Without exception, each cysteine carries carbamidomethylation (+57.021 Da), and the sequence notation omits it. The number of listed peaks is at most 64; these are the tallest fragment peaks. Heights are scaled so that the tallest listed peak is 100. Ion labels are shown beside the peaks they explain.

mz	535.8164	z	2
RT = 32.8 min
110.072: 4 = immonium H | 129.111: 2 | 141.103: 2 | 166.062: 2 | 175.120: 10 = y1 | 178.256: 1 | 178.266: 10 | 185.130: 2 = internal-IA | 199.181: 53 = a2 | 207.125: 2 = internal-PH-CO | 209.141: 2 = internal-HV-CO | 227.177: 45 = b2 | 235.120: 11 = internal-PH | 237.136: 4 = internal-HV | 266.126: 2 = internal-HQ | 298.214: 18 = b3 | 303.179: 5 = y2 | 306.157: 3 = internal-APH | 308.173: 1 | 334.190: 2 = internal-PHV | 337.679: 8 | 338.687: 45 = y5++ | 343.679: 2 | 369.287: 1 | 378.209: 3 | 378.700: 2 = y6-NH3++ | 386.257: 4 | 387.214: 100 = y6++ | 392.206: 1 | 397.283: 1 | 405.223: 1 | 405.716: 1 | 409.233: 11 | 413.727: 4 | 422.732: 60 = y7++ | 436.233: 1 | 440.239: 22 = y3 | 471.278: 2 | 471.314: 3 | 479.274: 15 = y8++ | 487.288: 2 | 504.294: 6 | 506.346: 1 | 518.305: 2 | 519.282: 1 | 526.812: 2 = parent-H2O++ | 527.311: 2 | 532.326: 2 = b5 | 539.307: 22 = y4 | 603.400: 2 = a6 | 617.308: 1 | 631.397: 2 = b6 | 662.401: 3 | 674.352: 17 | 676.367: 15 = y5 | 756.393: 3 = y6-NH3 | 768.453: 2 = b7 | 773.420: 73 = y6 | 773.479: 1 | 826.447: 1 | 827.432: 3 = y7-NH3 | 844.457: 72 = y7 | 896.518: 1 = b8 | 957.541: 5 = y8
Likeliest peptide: LIAPHVHQR - 99%
Theoretical neutral mass: 1069.6145 Da
Mass error: +3.5 ppm
Cleavages seen: 8 of 8
Neutral mass: 1069.618 Da
Stretches of unproven order: none

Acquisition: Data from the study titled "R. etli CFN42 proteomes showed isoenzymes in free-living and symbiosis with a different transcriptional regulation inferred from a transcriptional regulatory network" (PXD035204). The sample analysed here came from Rhizobium etli CFN 42. Protease for the digest: trypsin. MS/MS on LTQ, fragmentation by HCD.